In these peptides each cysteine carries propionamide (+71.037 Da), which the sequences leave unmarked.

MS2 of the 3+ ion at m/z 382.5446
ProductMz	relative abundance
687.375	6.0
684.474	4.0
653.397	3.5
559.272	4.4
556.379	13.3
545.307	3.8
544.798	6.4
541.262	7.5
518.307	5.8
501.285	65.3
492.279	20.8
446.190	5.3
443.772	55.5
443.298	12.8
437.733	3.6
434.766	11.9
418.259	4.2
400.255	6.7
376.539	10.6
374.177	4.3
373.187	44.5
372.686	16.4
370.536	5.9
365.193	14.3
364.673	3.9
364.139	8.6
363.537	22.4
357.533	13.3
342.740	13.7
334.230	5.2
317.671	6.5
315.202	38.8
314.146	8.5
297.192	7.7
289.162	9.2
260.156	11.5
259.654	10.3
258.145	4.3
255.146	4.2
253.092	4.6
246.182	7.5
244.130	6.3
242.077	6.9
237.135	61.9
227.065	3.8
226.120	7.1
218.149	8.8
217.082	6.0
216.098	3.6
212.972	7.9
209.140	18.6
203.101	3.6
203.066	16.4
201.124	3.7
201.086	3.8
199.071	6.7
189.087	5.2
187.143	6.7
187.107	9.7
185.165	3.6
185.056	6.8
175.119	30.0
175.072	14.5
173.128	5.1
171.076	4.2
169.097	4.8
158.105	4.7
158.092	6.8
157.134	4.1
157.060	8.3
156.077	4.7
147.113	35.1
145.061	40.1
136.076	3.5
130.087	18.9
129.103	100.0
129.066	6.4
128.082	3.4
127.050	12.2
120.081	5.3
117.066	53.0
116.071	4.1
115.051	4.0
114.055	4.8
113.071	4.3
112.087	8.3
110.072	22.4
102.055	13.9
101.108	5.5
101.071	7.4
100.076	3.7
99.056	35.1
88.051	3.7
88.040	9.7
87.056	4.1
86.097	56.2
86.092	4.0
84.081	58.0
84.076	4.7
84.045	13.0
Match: GSDSDKLKPAK
Conf.: near certain
PTMs: none | Formula: C48H84N14O18 | Theoretical neutral mass: 1144.6088 Da | Error: +2.8 ppm | Source protein: Electron transfer flavoprotein-ubiquinone oxidoreductase, mitochondrial (ETFDH, Q2KIG0) | Residues: 490-500 | Protein's organism: Bos taurus
Identified fragments: 129.103 [y(1)-H2O] | 501.285 [y(9)(2+)] | 84.081 [imm. K-NH3] | 86.097 [imm. L/I] | 443.772 [y(8)(2+)] | 117.066 [a(2)] | 145.061 [b(2)] | 315.202 [y(3)] | 147.113 [y(1)] | 363.537 [y(10)(3+)] | 492.279 [y(9)-H2O(2+)] | 130.087 [y(1)-NH3] | 342.740 [y(6)(2+)] | 556.379 [y(5)] | 443.298 [y(4)] | 127.050 [b(2)-H2O] | 434.766 [y(8)-H2O(2+)] | 376.539 [p-H2O(3+)] | 88.040 [imm. D] | 218.149 [y(2)] | 297.192 [y(3)-H2O] | 242.077 [b(3)-H2O] | 400.255 [y(7)(2+)] | 544.798 [y(10)(2+)] | 101.108 [imm. K] | 446.190 [int. DSDK] | 334.230 [y(6)-NH3(2+)] | 158.105 [y(3)(2+)] | 684.474 [y(6)] | 201.124 [y(2)-NH3]

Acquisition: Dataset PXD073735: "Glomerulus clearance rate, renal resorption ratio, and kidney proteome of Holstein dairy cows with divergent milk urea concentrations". Species sampled: Bos taurus. Experimental condition: strain: German Holstein; material: kidney cortex and medulla; medium: total mixed ration, 15% crude protein. Digested with trypsin. Source instrument: Q Exactive HF.